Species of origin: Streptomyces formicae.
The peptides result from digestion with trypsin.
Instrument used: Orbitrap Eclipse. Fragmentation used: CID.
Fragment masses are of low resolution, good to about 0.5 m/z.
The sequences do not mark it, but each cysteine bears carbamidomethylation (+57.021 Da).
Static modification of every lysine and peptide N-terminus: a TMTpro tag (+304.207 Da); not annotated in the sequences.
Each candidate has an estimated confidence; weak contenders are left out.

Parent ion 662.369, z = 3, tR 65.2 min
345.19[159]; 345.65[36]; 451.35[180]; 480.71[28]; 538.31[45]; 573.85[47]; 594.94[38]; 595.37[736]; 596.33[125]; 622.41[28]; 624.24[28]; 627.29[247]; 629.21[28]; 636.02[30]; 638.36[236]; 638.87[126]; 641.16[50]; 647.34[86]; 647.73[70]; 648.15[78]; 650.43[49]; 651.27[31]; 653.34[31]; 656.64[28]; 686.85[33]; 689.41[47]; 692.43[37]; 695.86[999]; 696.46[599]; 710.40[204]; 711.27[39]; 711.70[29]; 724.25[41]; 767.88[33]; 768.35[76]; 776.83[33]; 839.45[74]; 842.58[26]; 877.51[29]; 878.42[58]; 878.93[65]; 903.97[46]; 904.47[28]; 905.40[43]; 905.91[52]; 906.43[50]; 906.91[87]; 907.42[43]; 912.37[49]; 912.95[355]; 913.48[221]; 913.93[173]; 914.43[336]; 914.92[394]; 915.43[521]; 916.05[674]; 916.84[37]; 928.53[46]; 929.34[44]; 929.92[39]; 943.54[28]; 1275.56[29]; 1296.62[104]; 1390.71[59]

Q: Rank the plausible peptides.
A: LRDGLTWEDGSK
Confidence: 0.99
Also possible: n/a

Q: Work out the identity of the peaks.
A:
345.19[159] [b3++]; 345.65[36] [none]; 451.35[180] [y1]; 480.71[28] [b6++]; 538.31[45] [y2]; 573.85[47] [b7++]; 594.94[38] [none]; 595.37[736] [y3]; 596.33[125] [y3 isotope]; 622.41[28] [none]; 624.24[28] [none]; 627.29[247] [none]; 629.21[28] [none]; 636.02[30] [none]; 638.36[236] [b8++]; 638.87[126] [none]; 641.16[50] [none]; 647.34[86] [none]; 647.73[70] [none]; 648.15[78] [none]; 650.43[49] [none]; 651.27[31] [none]; 653.34[31] [none]; 656.64[28] [none]; 686.85[33] [none]; 689.41[47] [b3]; 692.43[37] [y4-H2O]; 695.86[999] [b9++]; 696.46[599] [none]; 710.40[204] [y4]; 711.27[39] [y4 isotope]; 711.70[29] [none]; 724.25[41] [none]; 767.88[33] [b11++]; 768.35[76] [none]; 776.83[33] [none]; 839.45[74] [y5]; 842.58[26] [b5-NH3]; 877.51[29] [none]; 878.42[58] [none]; 878.93[65] [none]; 903.97[46] [none]; 904.47[28] [none]; 905.40[43] [none]; 905.91[52] [none]; 906.43[50] [none]; 906.91[87] [none]; 907.42[43] [none]; 912.37[49] [none]; 912.95[355] [none]; 913.48[221] [none]; 913.93[173] [none]; 914.43[336] [none]; 914.92[394] [none]; 915.43[521] [none]; 916.05[674] [none]; 916.84[37] [none]; 928.53[46] [none]; 929.34[44] [none]; 929.92[39] [none]; 943.54[28] [b6-NH3]; 1275.56[29] [b8]; 1296.62[104] [y9]; 1390.71[59] [b9]

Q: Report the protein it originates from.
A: Oligopeptide ABC transporter, periplasmic oligopeptide-binding protein OppA (KY5_5630, A0A291QGG7), residues 128 to 139.

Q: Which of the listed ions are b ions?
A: b3, b6, b7, b8, b9 and b11.